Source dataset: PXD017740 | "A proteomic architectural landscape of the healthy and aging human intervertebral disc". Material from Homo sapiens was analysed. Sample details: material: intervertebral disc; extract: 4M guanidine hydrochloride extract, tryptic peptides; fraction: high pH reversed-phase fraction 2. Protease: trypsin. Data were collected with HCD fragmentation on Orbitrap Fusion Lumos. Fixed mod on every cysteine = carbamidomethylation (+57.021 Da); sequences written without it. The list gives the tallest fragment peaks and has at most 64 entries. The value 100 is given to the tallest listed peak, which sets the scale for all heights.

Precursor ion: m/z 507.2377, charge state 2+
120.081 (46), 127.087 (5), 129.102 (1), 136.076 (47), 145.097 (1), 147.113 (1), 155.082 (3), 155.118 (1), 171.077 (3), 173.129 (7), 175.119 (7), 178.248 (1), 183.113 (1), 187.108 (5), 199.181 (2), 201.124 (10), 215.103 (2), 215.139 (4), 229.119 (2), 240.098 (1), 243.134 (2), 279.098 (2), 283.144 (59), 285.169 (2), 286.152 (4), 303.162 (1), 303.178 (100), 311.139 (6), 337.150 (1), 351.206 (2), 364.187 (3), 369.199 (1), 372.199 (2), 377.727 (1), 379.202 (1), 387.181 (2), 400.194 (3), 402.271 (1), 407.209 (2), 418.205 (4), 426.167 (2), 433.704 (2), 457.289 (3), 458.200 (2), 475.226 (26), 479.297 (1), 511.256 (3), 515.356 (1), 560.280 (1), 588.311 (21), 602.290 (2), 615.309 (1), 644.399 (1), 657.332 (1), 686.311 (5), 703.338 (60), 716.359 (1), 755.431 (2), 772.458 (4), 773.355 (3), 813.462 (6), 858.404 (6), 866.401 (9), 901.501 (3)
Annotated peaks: 175.12 y1; 303.18 y2; 418.21 y3; 475.23 y4; 588.31 y5; 703.34 y6; 866.40 y7; 433.70 y7^2; 311.14 b2; 426.17 b3; 285.17 y2-H2O; 286.15 y2-NH3; 400.19 y3-H2O; 458.20 y4-NH3; 686.31 y6-NH3; 283.14 a2; 201.12 internal N[+0.9840]I-CO; 229.12 internal N[+0.9840]I; 279.10 internal YN[+0.9840]; 120.08 immonium F; 136.08 immonium Y
Sequence: FYN[+0.9840]IGDQR
Assignment confidence: near certain, 99%
Also possible: none found
Monoisotopic mass: 1012.4614 Da
Mass error: -0.6 ppm
Matched intensity: 81%
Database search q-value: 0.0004
Protein: Target of Nesh-SH3 (ABI3BP, Q7Z7G0)
Species: Homo sapiens
Stretches of unproven order: none